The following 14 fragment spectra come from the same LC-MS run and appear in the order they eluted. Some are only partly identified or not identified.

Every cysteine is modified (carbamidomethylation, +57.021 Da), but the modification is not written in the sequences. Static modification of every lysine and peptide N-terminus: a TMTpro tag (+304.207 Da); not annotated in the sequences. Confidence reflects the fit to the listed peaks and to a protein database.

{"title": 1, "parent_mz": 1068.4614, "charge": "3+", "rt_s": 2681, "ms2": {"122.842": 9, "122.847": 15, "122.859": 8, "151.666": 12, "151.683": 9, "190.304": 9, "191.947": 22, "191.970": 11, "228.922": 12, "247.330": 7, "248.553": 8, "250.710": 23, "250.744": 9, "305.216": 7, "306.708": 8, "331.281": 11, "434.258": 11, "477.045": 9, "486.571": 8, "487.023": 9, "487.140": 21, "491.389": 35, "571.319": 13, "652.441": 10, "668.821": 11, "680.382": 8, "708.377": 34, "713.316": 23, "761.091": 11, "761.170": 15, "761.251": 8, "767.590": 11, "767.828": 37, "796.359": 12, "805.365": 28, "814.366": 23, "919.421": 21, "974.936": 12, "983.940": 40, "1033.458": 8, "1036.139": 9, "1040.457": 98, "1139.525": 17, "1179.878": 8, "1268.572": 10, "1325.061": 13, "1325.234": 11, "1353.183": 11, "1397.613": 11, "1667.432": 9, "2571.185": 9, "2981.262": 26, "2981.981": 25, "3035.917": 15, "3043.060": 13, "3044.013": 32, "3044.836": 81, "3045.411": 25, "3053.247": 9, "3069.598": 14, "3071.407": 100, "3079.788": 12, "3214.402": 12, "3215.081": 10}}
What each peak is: 713.316: y6 | 814.366: y7 | 1040.457: y9 | 1139.525: y10 | 1268.572: y11 | 1397.613: y12 | 434.258: b1 | 571.319: b2 | 708.377: b3 | 796.359: y7-H2O | 668.821: b9-H3PO4^2 | 805.365: b12-H3PO4^2 | 919.421: b14-H3PO4^2 | 983.940: b15-H3PO4^2 | 680.382: a3 | 305.216: tag ion
Top candidate: EHHPEEGFS(ph)GSEVEEVPETPCGSHR [0.80]; or EHHPEEGFSGS(ph)EVEEVPETPCGSHR [0.05]
These differ only in where the modification sits.

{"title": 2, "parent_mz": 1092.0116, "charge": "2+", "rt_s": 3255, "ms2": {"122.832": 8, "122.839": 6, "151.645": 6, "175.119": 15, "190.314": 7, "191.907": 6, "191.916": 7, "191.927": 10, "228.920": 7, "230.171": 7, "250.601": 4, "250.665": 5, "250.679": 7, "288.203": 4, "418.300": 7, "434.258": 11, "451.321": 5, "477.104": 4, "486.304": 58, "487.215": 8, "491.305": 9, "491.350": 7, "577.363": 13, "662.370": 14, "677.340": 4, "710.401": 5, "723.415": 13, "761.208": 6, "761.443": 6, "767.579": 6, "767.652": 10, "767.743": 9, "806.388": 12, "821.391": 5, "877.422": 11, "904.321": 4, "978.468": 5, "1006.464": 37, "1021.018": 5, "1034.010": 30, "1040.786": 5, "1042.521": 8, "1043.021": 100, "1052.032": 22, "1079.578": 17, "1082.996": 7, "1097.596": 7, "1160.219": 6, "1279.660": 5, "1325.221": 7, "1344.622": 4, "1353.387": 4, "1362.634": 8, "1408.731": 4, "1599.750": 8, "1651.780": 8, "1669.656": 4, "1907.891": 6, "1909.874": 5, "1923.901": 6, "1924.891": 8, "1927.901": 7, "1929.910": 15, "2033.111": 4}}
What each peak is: 175.119: y1 | 288.203: y2 | 486.304: y4 | 821.391: y7 | 434.258: b1 | 677.340: b3 | 806.388: b4 | 877.422: b5 | 1006.464: b6 | 1362.634: b10 | 723.415: y7-H3PO4 | 1079.578: y11-H3PO4 | 1279.660: y13-H3PO4 | 1651.780: y16-H3PO4 | 1344.622: b10-H2O | 1599.750: b13-H3PO4 | 978.468: a6 | 1043.021: precursor-H3PO4^2
Top candidate: ENEEAEPSTAPGT(ph)PTLR [0.99]
Monoisotopic mass: 2182.0116 Da
Protein: ATP-binding cassette sub-family C member 4 (Abcc4, E9Q236)
Location: 634-650
Taxon: Mus musculus

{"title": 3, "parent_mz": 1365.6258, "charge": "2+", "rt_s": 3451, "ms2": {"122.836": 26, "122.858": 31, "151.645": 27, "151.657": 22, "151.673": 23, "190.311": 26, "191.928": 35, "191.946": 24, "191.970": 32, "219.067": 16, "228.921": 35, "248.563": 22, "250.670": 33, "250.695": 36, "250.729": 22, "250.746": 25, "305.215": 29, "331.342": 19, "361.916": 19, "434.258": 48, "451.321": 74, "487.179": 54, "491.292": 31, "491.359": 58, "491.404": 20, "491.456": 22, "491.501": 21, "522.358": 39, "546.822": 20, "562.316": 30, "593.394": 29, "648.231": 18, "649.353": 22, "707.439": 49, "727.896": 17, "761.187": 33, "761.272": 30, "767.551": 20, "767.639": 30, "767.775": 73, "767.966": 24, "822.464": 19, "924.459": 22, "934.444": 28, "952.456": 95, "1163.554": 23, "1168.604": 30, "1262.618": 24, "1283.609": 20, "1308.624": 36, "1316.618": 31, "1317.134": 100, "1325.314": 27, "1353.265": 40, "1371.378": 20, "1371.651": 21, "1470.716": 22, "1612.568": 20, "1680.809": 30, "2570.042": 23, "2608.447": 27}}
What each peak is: 451.321: y1 | 522.358: y2 | 593.394: y3 | 707.439: y4 | 822.464: y5 | 434.258: b1 | 562.316: b3 | 649.353: b4 | 952.456: b7 | 1163.554: b9 | 1262.618: b10 | 1168.604: y8-H3PO4 | 1680.809: y13-H3PO4 | 934.444: b7-H2O | 924.459: a7 | 305.215: tag ion
Top candidate: EGASSSEPNVSDYNS(ph)DNAAK [0.98]
Monoisotopic mass: 2729.2315 Da
Protein: Diacylglycerol kinase gamma (Dgkg, Q91WG7)
Location: 93-112
Taxon: Mus musculus

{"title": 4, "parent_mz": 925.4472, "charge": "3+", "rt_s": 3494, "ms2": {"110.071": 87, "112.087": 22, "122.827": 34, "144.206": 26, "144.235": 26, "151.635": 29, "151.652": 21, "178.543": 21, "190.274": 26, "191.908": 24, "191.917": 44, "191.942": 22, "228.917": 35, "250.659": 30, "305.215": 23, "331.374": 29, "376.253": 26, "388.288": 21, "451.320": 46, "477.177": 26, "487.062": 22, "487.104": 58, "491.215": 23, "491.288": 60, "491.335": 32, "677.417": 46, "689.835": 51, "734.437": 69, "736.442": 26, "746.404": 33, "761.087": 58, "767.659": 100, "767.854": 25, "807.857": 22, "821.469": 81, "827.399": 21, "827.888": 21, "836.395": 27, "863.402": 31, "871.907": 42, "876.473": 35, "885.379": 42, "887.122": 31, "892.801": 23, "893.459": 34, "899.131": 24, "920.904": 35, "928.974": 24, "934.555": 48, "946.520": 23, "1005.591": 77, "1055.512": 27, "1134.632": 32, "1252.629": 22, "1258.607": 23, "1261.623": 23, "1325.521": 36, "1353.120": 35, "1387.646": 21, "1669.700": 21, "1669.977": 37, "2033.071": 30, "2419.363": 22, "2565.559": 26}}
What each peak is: 451.320: y1 | 677.417: y3 | 734.437: y4 | 821.469: y5 | 934.555: y6 | 1005.591: y7 | 1134.632: y8 | 376.253: b1 | 885.379: b13^2 | 920.904: b14^2 | 746.404: b5-H3PO4 | 946.520: b7-H3PO4 | 836.395: b13-H3PO4^2 | 871.907: b14-H3PO4^2 | 892.801: precursor-H3PO4^3 | 110.071: immonium H | 305.215: tag ion
Top candidate: ATS(ph)AETVESENHEALSGPEK [0.70]; or AT(ph)SAETVESENHEALSGPEK [0.25]
These differ only in where the modification sits.
Protein: Ubiquitin carboxyl-terminal hydrolase MINDY-1 (Mindy1, Q76LS9)
Location: 14-33
Taxon: Mus musculus

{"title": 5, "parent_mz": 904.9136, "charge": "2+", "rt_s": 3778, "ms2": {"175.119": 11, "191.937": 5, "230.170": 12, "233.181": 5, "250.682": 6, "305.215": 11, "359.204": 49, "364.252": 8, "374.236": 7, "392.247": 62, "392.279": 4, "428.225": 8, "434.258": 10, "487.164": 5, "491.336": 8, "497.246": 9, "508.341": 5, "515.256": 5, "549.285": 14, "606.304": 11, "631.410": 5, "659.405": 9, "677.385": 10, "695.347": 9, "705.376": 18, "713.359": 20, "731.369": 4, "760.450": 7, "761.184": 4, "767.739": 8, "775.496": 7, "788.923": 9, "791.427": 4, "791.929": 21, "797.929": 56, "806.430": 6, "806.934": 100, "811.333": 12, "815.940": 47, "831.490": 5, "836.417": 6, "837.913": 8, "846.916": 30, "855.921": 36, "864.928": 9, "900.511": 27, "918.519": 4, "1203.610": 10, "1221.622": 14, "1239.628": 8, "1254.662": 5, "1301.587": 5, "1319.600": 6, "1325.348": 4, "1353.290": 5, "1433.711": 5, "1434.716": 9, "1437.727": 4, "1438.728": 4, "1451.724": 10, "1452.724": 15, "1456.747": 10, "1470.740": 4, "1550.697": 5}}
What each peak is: 175.119: y1 | 359.204: y3 | 811.333: y7 | 392.247: b1 | 659.405: b4 | 760.450: b5 | 831.490: b6 | 428.225: y4-H3PO4 | 515.256: y5-H3PO4 | 713.359: y7-H3PO4 | 1319.600: y13-H3PO4 | 900.511: b7-H3PO4 | 364.252: a1 | 631.410: a4 | 855.921: precursor-H3PO4^2 | 305.215: tag ion
Top candidate: SPGLTAS(ph)PTSS(ph)PSR [0.95]
Monoisotopic mass: 1807.8079 Da
Protein: FHF complex subunit HOOK-interacting protein 1B (Fhip1b, Q3U2I3)
Location: 523-536
Taxon: Mus musculus

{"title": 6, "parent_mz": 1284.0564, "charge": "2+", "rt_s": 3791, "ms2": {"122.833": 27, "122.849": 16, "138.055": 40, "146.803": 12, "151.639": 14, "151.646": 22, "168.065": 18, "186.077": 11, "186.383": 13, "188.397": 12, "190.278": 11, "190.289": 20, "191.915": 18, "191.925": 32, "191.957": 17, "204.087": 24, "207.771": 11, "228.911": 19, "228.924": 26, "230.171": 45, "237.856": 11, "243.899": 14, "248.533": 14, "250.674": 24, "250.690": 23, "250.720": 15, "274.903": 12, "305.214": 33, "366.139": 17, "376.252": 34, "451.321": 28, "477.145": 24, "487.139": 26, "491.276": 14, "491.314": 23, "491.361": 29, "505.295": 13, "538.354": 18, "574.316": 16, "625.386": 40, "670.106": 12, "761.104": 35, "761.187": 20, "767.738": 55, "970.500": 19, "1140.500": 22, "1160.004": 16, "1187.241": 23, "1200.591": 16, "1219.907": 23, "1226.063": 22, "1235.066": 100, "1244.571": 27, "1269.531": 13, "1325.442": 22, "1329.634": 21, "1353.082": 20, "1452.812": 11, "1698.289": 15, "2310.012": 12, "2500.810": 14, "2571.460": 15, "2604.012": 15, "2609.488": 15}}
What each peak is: 451.321: y1 | 538.354: y2 | 625.386: y3 | 970.500: y6 | 1200.591: y8 | 1329.634: y9 | 376.252: b1 | 505.295: b2 | 574.316: b3-H3PO4 | 1140.500: b8-H3PO4 | 1269.531: b9-H3PO4 | 1235.066: precursor-H3PO4^2 | 305.214: tag ion
Top candidate: AES(ph)CGSFDETESEESSK [0.90]; or AESCGS(ph)FDETESEESSK [0.10]
These differ only in where the modification sits.
Monoisotopic mass: 2566.0915 Da
Protein: Sorting nexin-24 (Snx24, Q9CRB0)
Location: 111-127
Taxon: Mus musculus

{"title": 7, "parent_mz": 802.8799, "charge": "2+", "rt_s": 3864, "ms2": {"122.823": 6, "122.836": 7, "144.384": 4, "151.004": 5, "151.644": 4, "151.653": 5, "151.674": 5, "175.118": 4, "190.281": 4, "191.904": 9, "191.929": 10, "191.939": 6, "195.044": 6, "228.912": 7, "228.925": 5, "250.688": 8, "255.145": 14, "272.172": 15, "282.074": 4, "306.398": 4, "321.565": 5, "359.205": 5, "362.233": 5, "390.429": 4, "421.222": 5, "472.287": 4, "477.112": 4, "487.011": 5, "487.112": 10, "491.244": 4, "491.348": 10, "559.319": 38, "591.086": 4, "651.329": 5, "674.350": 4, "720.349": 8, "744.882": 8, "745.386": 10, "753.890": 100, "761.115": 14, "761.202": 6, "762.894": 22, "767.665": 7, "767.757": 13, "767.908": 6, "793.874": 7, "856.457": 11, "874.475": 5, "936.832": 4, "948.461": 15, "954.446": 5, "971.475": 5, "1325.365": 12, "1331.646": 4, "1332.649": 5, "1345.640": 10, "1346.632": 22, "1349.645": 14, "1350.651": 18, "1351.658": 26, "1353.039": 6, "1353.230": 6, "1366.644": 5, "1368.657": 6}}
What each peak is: 175.118: y1 | 272.172: y2 | 359.205: y3 | 472.287: y4 | 559.319: y5 | 674.350: y6 | 954.446: y8 | 362.233: b1 | 651.329: b4 | 255.145: y2-NH3 | 856.457: y8-H3PO4 | 971.475: y9-H3PO4 | 720.349: b5-H3PO4 | 948.461: b7-H3PO4 | 1332.649: b11-H3PO4 | 753.890: precursor-H3PO4^2 | 793.874: precursor-H2O^2
Top candidate: GSSDS(ph)LDSLSPR [0.98]
Monoisotopic mass: 1603.7415 Da
Protein: Neurabin-1 (Ppp1r9a, H3BJD6)
Location: 183-194
Taxon: Mus musculus

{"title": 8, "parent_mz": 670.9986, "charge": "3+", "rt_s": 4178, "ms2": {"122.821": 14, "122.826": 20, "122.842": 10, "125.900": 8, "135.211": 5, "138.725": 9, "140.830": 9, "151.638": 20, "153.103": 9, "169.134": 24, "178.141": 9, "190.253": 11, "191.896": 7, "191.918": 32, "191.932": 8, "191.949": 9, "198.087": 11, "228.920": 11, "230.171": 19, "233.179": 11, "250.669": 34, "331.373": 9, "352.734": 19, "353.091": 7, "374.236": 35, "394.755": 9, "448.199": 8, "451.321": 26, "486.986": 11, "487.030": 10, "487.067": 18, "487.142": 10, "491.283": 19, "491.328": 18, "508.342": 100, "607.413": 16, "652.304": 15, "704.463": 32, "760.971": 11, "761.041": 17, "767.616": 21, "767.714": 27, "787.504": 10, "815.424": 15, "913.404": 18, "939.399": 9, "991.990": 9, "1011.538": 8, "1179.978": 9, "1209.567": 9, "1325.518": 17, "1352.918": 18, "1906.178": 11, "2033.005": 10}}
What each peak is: 451.321: y1 | 508.342: y2 | 607.413: y3 | 704.463: y4 | 352.734: y4^2 | 913.404: b5 | 787.504: y5-H3PO4 | 652.304: b3-H2O | 815.424: b5-H3PO4 | 1209.567: b8-H3PO4
Top candidate: S(ph)PTENVNT(ph)PVGK [0.98]
Monoisotopic mass: 2009.9721 Da
Protein: MAP kinase-activating death domain protein (Madd, Q80U28)
Location: 1058-1069
Taxon: Mus musculus

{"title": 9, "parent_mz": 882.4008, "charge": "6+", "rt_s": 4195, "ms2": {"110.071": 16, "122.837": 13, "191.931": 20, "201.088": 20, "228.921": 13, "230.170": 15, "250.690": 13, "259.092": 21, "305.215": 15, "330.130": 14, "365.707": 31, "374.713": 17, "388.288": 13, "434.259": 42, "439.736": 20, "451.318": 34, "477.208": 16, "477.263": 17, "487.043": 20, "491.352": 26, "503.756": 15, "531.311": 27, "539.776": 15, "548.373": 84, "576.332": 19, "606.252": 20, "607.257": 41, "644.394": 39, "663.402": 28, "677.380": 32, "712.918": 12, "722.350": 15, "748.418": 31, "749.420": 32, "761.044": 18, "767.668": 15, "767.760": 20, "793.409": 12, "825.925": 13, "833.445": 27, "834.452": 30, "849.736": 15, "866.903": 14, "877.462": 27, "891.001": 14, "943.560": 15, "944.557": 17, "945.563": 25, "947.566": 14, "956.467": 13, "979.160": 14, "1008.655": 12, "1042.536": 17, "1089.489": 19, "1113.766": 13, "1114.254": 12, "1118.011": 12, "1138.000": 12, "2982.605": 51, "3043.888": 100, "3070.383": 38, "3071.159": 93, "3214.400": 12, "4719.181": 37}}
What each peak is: 451.318: y1 | 663.402: y3 | 712.918: y7^2 | 834.452: y9^2 | 434.259: b1 | 531.311: b2 | 644.394: b3 | 110.071: immonium H | 305.215: tag ion
Top candidate: EPIPEEQEM(ox)DFRPVEEGEERS(ph)DS(ph)DSSHNEEAKEPDK [0.10]; or EPIPEEQEM(ox)DFRPVEEGEERSDS(ph)DS(ph)SHNEEAKEPDK [0.10]; or EPIPEEQEM(ox)DFRPVEEGEERS(ph)DSDS(ph)SHNEEAKEPDK [0.10]; or EPIPEEQEM(ox)DFRPVEEGEERSDS(ph)DSS(ph)HNEEAKEPDK [0.10]
These differ only in where the modification sits.

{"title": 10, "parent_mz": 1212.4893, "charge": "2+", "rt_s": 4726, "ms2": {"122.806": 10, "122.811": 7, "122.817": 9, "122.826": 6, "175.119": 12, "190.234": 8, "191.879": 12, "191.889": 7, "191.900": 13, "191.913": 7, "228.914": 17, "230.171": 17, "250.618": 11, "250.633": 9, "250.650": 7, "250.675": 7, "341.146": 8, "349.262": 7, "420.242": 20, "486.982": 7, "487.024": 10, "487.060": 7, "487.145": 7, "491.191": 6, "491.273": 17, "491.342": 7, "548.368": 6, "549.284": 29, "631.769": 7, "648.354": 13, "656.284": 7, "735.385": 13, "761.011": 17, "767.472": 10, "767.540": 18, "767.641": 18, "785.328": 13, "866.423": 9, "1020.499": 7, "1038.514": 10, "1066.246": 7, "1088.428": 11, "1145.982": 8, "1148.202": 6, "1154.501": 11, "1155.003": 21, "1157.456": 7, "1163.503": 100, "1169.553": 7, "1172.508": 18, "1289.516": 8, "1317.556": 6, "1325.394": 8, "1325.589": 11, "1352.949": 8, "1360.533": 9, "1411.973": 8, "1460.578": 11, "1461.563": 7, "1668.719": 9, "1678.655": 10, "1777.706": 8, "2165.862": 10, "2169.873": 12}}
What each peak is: 175.119: y1 | 656.284: y5 | 785.328: y6 | 1088.428: y9 | 420.242: b1 | 549.284: b2 | 648.354: b3 | 735.385: b4 | 866.423: b5 | 1038.514: b7 | 1169.553: b8 | 1157.456: y10-H3PO4 | 1460.578: y13-H3PO4 | 1678.655: y15-H3PO4 | 1020.499: b7-H2O | 1163.503: precursor-H3PO4^2
Top candidate: DEVSMTAMS(ph)SSEEASCYR [0.85]; or DEVSMTAMSS(ph)SEEASCYR [0.05]; or DEVSMTAMSSS(ph)EEASCYR [0.05]
These differ only in where the modification sits.
Monoisotopic mass: 2422.9653 Da
Protein: Small integral membrane protein 1 (Smim1, P0C8K7)
Location: 19-36
Taxon: Mus musculus

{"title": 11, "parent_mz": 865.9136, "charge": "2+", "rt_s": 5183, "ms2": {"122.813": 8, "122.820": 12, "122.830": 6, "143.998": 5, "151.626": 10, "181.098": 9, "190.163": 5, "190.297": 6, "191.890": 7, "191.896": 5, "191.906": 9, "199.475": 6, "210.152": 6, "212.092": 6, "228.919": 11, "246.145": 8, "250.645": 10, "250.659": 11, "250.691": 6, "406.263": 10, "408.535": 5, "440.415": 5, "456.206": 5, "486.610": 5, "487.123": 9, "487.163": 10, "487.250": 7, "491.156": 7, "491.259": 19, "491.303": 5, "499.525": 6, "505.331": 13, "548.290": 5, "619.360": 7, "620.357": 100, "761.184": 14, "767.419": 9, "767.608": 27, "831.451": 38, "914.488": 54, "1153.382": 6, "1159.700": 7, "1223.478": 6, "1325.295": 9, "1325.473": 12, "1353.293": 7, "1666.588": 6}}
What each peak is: 246.145: y2 | 406.263: b1 | 505.331: b2 | 620.357: b3 | 831.451: b5 | 914.488: b6-H3PO4
Top candidate: TVDPNT(ph)PTSSTNL [0.70]; or TVDPNTPTS(ph)STNL [0.10]; or TVDPNTPTSS(ph)TNL [0.05]
These differ only in where the modification sits.
Protein: Palmitoyl thioesterase CPT1C (Cpt1c, Q8BGD5)
Location: 786-798
Taxon: Mus musculus

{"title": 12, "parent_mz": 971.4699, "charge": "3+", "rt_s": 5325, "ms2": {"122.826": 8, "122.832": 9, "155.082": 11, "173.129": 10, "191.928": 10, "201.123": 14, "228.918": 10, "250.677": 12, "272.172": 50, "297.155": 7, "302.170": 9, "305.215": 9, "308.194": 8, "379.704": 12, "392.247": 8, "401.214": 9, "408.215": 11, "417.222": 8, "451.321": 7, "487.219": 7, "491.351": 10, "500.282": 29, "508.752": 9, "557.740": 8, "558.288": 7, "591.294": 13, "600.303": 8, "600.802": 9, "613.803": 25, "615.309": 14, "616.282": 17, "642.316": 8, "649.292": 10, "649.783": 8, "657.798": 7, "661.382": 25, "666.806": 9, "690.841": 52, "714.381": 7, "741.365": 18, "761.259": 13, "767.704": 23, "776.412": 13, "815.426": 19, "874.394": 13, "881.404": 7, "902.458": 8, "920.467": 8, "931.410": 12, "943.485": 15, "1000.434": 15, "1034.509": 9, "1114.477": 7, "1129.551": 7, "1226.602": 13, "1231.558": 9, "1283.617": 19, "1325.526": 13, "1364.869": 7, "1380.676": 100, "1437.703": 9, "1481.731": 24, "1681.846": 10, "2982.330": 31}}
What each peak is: 272.172: y2 | 401.214: y3 | 500.282: y4 | 615.309: y5 | 714.381: y6 | 815.426: y7 | 408.215: y7^2 | 943.485: y8 | 1129.551: y10 | 1226.602: y11 | 613.803: y11^2 | 1283.617: y12 | 642.316: y12^2 | 1380.676: y13 | 690.841: y13^2 | 1481.731: y14 | 741.365: y14^2 | 1681.846: y16 | 392.247: b1 | 874.394: b5 | 931.410: b6 | 1231.558: b9 | 661.382: b4-H3PO4 | 776.412: b5-H3PO4 | 920.467: b7-H3PO4 | 1000.434: b7-H2O | 1034.509: b8-H3PO4 | 1114.477: b8-H2O | 155.082: int. PG | 173.129: int. VT-CO | 201.123: int. VT | 302.170: int. TVT | 305.215: tag ion
Top candidate: SSS(ph)IDGSNVTVTPGPGEQTVDVEPR [0.50]; or SS(ph)SIDGSNVTVTPGPGEQTVDVEPR [0.45]
These differ only in where the modification sits.
Protein: Transcriptional-regulating factor 1 (Trerf1, Q8BXJ2)
Location: 762-786
Taxon: Mus musculus

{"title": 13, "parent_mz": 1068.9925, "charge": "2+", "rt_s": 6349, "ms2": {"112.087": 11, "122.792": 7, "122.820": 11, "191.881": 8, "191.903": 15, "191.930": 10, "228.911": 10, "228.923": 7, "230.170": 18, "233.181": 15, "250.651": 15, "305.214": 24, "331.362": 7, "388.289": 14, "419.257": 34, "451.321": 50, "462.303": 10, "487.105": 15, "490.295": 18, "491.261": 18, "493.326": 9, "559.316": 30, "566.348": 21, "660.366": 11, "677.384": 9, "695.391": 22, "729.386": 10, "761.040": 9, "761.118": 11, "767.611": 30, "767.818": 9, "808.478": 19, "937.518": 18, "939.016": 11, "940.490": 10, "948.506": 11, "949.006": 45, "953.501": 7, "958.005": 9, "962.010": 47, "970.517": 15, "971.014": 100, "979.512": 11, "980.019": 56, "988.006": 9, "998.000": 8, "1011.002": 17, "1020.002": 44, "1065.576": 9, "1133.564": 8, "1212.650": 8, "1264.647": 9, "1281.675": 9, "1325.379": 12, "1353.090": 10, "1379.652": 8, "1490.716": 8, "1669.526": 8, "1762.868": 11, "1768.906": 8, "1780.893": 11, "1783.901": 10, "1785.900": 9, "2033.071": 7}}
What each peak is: 451.321: y1 | 566.348: y2 | 695.391: y3 | 808.478: y4 | 937.518: y5 | 1065.576: y6 | 1212.650: y7 | 1379.652: y8 | 419.257: b1 | 490.295: b2 | 677.384: y3-H2O | 1281.675: y8-H3PO4 | 559.316: b3-H3PO4 | 660.366: b4-H3PO4 | 462.303: a2 | 1020.002: precursor-H3PO4^2 | 305.214: tag ion
Top candidate: NAS(ph)TS(ph)FQELEDK [0.85]; or NAST(ph)S(ph)FQELEDK [0.10]
These differ only in where the modification sits.
Monoisotopic mass: 2135.9674 Da
Protein: DnaJ homolog subfamily C member 2 (Dnajc2, P54103)
Location: 45-56
Taxon: Mus musculus

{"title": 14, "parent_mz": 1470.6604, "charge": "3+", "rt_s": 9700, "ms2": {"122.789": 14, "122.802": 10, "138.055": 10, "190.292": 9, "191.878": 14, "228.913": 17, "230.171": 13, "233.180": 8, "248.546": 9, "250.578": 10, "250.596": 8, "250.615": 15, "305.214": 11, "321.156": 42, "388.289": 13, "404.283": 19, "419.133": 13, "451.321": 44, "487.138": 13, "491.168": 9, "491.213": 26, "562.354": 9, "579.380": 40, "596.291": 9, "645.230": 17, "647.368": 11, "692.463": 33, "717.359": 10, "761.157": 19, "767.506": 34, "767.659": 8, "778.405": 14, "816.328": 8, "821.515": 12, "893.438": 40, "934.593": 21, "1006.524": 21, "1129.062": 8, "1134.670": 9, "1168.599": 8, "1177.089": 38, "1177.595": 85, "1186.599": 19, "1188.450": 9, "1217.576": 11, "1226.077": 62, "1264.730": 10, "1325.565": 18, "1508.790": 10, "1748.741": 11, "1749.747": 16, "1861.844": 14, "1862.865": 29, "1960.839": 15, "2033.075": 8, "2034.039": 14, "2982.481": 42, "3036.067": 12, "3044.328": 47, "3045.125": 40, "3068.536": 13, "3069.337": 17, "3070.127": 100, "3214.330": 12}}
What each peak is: 451.321: y1 | 579.380: y2 | 692.463: y3 | 821.515: y4 | 934.593: y5 | 1134.670: y7 | 1226.077: y19^2 | 404.283: b1 | 647.368: b3 | 778.405: b4 | 893.438: b5 | 1006.524: b6 | 562.354: y2-NH3 | 1177.089: y19-H3PO4^2 | 1217.576: y19-NH3^2 | 1861.844: b15-H3PO4 | 419.133: int. PPGS(ph) | 645.230: int. PPGS(ph)PE | 305.214: tag ion | 1177.595: y19-H3PO4^2 13C
Top candidate: VENMDIS(ph)DEEDGGALPPGS(ph)PEGLEEDEAELELQK [0.90]
Monoisotopic mass: 4408.9567 Da
Protein: U4/U6.U5 tri-snRNP-associated protein 1 (Sart1, Q9Z315)
Location: 474-507
Taxon: Mus musculus

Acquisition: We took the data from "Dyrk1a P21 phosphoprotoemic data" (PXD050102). The origin of the sample is Mus musculus. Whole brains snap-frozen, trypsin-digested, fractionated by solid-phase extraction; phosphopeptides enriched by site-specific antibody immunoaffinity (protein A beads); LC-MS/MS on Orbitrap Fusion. Recorded for this sample: material: whole brain; time: postnatal day 21; extract: phosphopeptide immunoaffinity enrichment. Digestion: trypsin. Fragment spectra were generated by HCD and measured on Orbitrap Fusion.